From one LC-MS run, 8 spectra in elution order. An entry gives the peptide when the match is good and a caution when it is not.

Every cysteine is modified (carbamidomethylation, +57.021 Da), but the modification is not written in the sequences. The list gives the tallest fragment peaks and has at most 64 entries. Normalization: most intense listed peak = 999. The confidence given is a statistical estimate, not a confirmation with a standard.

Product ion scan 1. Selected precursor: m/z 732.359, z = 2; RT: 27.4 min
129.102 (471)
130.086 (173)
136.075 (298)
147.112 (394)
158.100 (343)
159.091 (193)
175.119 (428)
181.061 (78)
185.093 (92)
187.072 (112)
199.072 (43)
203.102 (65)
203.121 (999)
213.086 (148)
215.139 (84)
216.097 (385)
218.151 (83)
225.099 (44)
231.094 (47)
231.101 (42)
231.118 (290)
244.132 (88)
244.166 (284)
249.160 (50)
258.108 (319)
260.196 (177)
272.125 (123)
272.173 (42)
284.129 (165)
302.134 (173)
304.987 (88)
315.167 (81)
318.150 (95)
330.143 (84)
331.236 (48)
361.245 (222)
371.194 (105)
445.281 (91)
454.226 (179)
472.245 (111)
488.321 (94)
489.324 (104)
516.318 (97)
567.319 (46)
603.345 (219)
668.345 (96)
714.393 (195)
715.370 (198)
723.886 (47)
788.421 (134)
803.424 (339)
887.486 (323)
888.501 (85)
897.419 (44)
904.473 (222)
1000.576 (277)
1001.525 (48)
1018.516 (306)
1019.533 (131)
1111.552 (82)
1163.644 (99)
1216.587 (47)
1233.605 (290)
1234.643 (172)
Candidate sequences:
#1 MVSQNTAESANALK [very strong]
Formula: C59H102N18O23S
Backbone bonds with an ion: 11 of 13
Order not fixed by the main ion series: M1-V2, A7-E8
Peak identities: {"129.102": "y1-18", "130.086": "y1-17", "147.112": "y1", "203.121": "a2", "231.118": "b2", "260.196": "y2", "302.134": "int(TAE)", "315.167": "int(VSQ)", "318.150": "b3", "330.143": "int(SQN)", "331.236": "y3", "445.281": "y4", "516.318": "y5", "603.345": "y6", "715.370": "y7-17", "803.424": "y8", "904.473": "y9", "1018.516": "y10", "1216.587": "y12-17", "1233.605": "y12"}

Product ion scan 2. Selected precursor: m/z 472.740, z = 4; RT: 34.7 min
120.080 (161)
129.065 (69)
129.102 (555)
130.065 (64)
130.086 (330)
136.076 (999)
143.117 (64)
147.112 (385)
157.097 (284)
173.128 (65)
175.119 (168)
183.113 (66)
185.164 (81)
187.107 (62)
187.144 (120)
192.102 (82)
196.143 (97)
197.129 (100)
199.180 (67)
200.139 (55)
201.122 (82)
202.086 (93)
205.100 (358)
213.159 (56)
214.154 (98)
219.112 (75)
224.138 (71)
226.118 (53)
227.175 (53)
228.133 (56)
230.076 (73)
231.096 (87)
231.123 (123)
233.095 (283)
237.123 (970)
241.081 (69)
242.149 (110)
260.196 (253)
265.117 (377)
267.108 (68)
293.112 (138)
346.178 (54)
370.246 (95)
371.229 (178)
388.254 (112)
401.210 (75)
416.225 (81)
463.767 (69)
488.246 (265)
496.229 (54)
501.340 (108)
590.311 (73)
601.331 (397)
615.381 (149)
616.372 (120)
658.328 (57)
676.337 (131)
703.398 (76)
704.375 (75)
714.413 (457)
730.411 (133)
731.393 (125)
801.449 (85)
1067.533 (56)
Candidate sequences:
#1 TYEEGLKHEAN[Deamidated]NLQLK [moderate]
#2 TYEEGLKHEANN[Deamidated]LQLK [very weak]
The peaks do not settle the modification site.
Peak identities for the leading candidate: {"129.102": "y1-18", "130.086": "y1-17", "136.076": "immonium Y", "147.112": "y1", "237.123": "a2", "260.196": "y2", "265.117": "b2", "370.246": "y3-18", "371.229": "y3-17", "388.254": "y3", "501.340": "y4", "615.381": "y5", "730.411": "y6", "801.449": "y7"}

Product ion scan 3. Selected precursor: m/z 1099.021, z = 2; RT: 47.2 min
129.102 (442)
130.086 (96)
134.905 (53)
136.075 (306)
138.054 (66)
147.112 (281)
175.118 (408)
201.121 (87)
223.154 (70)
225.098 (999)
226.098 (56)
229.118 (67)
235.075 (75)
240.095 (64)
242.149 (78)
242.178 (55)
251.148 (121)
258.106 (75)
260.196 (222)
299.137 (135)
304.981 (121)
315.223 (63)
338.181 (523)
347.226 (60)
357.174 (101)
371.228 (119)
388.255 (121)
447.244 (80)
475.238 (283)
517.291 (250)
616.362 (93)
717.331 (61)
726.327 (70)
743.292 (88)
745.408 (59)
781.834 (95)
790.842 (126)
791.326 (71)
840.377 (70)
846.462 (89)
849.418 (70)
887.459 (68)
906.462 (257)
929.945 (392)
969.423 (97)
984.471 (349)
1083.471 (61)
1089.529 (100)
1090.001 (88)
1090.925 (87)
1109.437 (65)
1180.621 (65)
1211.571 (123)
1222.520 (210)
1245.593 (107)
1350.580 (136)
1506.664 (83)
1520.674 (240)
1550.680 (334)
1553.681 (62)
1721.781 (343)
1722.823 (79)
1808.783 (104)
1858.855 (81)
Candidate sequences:
#1 SHIHSQ[Deamidated]CEELQTEVEQLK at M+1 [strong]
Formula: C91H146N26O35S
Backbone bonds with an ion: 12 of 17
Order not fixed by the main ion series: S1-H2, S5-E9
Peak identities: {"129.102": "y1-18", "130.086": "y1-17", "147.112": "y1", "225.098": "b2", "229.118": "int(EV)", "242.149": "int(LQ)", "260.196": "y2", "338.181": "b3", "371.228": "y3-17", "388.255": "y3", "447.244": "a4", "475.238": "b4", "517.291": "y4", "616.362": "y5", "726.327": "b12^2+", "745.408": "y6", "781.834": "b13-18^2+", "790.842": "b13^2+", "840.377": "b14^2+", "846.462": "y7", "929.945": "y15^2+", "1089.529": "prec-18^2+", "1090.001": "prec-17^2+", "1109.437": "b9", "1222.520": "b10", "1350.580": "b11", "1721.781": "y14", "1808.783": "b15", "1858.855": "y15"}

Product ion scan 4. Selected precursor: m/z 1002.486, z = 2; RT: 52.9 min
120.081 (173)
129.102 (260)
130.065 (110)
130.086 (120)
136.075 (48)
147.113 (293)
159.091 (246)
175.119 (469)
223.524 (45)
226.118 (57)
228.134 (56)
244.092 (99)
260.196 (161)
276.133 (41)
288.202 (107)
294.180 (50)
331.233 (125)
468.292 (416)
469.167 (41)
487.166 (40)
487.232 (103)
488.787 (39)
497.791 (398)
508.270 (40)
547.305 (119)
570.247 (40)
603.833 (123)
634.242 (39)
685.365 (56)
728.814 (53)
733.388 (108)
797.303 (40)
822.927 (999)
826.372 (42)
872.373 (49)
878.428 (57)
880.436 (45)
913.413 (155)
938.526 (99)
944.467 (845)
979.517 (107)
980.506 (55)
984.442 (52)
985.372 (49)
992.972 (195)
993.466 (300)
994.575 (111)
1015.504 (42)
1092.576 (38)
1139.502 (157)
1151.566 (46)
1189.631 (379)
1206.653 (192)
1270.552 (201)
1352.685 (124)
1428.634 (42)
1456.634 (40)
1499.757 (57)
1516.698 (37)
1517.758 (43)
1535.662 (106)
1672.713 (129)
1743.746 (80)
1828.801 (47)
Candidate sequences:
#1 DGADGAFYPDEIQRPPVR at M+1 [strong]
Formula: C88H131N25O29
Backbone bonds with an ion: 8 of 17
Order not fixed by the main ion series: G2-A3, G5-F7, P9-D10, E11-R14, P15-V17
Peak identities: {"120.081": "immonium F", "136.075": "immonium Y", "175.119": "y1", "244.092": "b3", "276.133": "int(GAF)", "294.180": "int(PPV)", "468.292": "y4", "469.167": "b6-18", "603.833": "y10^2+", "634.242": "b7", "685.365": "y11^2+", "797.303": "b8", "822.927": "y14^2+", "880.436": "y15^2+", "944.467": "y17^2+", "992.972": "prec-18^2+", "993.466": "prec-17^2+", "994.575": "y8", "1092.576": "y9-17", "1189.631": "y10-17", "1206.653": "y10", "1352.685": "y11-17", "1499.757": "y12-17", "1535.662": "b14"}

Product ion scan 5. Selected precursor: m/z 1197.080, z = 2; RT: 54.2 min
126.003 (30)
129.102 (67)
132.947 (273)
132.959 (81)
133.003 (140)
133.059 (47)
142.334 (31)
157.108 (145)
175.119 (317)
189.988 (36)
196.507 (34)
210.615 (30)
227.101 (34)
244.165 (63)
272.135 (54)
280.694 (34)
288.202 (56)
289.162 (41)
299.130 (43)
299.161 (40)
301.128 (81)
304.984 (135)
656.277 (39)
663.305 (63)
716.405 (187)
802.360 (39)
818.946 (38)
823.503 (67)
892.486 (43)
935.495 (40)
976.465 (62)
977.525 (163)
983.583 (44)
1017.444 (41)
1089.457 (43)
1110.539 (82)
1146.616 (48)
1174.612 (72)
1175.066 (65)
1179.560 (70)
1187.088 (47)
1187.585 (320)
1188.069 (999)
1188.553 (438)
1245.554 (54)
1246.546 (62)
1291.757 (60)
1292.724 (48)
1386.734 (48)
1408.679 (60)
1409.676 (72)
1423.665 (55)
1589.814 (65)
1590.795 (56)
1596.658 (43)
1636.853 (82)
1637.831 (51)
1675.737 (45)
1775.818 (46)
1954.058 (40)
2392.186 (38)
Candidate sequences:
#1 RQQMEEQSVELSTEVQSLNR at M+2 [strong]
Formula: C96H163N31O38S
Backbone bonds with an ion: 6 of 19
Order not fixed by the main ion series: R1-E6, Q7-S8, V9-E10, L11-E14, V15-L18
Peak identities: {"157.108": "y1-18", "175.119": "y1", "272.135": "y2-17", "289.162": "y2", "656.277": "b5-17", "716.405": "y6", "1017.444": "b8", "1146.616": "y10", "1187.088": "prec-18^2+", "1187.585": "prec-18^2+ iso1", "1245.554": "b10", "1589.814": "y14"}

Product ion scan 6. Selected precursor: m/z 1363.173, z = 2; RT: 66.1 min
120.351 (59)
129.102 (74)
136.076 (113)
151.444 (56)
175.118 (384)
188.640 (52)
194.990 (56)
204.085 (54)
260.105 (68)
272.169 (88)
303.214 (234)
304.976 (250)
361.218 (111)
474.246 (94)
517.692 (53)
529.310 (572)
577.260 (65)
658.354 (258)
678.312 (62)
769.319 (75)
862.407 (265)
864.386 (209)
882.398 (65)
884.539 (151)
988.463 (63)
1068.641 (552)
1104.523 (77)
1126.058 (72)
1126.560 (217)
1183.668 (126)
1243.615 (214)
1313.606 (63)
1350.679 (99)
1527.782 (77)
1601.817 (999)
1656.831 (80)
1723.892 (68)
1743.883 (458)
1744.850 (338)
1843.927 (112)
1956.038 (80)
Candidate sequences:
#1 SSYATCVLVSEENTN[Deamidated]AIIIEPEKR at M+1 [strong]
Formula: C116H190N30O43S
Backbone bonds with an ion: 11 of 23
Order not fixed by the main ion series: S1-V7, E12-T14, A16-I19, P21-E22
Peak identities: {"136.076": "immonium Y", "175.118": "y1", "260.105": "int(CV)", "303.214": "y2", "529.310": "y4", "658.354": "y5", "769.319": "b7", "864.386": "b8-18", "882.398": "b8", "1068.641": "y9", "1183.668": "y10", "1527.782": "y13", "1656.831": "y14", "1743.883": "y15", "1956.038": "y17"}

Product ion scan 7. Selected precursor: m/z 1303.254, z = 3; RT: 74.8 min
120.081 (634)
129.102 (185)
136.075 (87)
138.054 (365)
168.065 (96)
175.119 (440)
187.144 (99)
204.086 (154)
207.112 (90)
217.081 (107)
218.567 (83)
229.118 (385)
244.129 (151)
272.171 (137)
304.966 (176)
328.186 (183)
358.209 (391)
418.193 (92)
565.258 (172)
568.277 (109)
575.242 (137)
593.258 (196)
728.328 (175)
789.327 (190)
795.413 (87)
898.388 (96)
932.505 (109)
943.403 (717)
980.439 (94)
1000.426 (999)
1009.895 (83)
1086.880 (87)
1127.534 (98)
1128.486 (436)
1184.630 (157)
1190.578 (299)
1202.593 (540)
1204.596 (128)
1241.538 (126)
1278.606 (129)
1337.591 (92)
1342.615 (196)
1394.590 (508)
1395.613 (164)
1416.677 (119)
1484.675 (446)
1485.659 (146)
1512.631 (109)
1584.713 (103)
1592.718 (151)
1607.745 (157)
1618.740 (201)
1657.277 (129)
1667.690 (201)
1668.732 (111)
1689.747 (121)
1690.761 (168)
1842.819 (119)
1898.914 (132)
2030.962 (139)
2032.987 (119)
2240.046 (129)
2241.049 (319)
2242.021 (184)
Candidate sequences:
#1 FSDSGVESEPSSFATHPN[Deamidated]PEIAFETLQGPGPCNNER at M+2 [moderate]
#2 FSDSGVESEPSSFATHPNPEIAFETLQGPGPCNNER at M+3 [very weak]
The 1 Da shift has two readings: isotope or deamidation.
Peak identities for the leading candidate: {"120.081": "immonium F", "175.119": "y1", "207.112": "a2", "217.081": "int(ES)", "229.118": "int(VE)", "244.129": "int(SGV)", "565.258": "a6", "575.242": "b6-18", "593.258": "b6", "789.327": "y6", "943.403": "y8", "1000.426": "y9", "1128.486": "y10", "1342.615": "y12", "1484.675": "y27^2+", "1592.718": "y29^2+", "1607.745": "b31^2+", "1618.740": "y14", "1689.747": "y15", "1690.761": "y15 iso1", "2241.049": "y20"}

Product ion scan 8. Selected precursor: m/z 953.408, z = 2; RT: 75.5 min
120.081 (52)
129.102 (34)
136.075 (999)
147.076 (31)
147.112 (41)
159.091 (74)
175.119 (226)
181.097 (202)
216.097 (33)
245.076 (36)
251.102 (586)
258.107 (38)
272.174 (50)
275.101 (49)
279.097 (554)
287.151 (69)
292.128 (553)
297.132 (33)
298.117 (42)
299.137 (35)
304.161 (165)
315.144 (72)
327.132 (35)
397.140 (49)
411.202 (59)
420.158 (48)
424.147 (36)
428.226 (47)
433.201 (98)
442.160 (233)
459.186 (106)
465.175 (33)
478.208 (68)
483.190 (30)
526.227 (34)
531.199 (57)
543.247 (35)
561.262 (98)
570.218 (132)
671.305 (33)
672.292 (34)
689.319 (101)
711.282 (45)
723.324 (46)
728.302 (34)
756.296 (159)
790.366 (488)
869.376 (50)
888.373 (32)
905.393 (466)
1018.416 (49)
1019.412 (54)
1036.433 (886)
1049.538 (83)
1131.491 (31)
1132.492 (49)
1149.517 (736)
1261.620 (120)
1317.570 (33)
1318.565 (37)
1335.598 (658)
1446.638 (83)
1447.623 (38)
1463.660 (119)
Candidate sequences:
#1 DYYQWLMDTQQEER at M+1 [very strong]
Formula: C83H117N21O29S
Backbone bonds with an ion: 12 of 13
Order not fixed by the main ion series: D1-Y2
Peak identities: {"136.075": "immonium Y", "159.091": "immonium W", "175.119": "y1", "251.102": "a2", "258.107": "int(QE)", "279.097": "b2", "287.151": "int(QW-28)", "292.128": "int(YQ)", "299.137": "int(YY-28)", "304.161": "y2", "315.144": "int(QW)", "327.132": "int(YY)", "424.147": "b3-18", "428.226": "int(QWL)", "433.201": "y3", "442.160": "b3", "478.208": "int(YQW)", "543.247": "y4-18", "561.262": "y4", "570.218": "b4", "671.305": "y5-18", "672.292": "y5-17", "689.319": "y5", "723.324": "y11-18^2+", "728.302": "a5", "756.296": "b5", "790.366": "y6", "869.376": "b6", "888.373": "y7-17", "905.393": "y7", "1018.416": "y8-18", "1019.412": "y8-17", "1036.433": "y8", "1132.492": "y9-17", "1149.517": "y9", "1318.565": "y10-17", "1335.598": "y10", "1446.638": "y11-17", "1463.660": "y11"}

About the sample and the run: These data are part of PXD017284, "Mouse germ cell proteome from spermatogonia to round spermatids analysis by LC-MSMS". The biological material was derived from Mus musculus. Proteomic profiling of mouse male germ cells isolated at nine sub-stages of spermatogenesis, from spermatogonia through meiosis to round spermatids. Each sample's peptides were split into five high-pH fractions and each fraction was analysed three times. Sample conditions: material: male germ cells; time: round spermatids; fraction: fraction 1. Proteolysis was carried out with trypsin. Instrument = Q Exactive HF; fragmentation = HCD.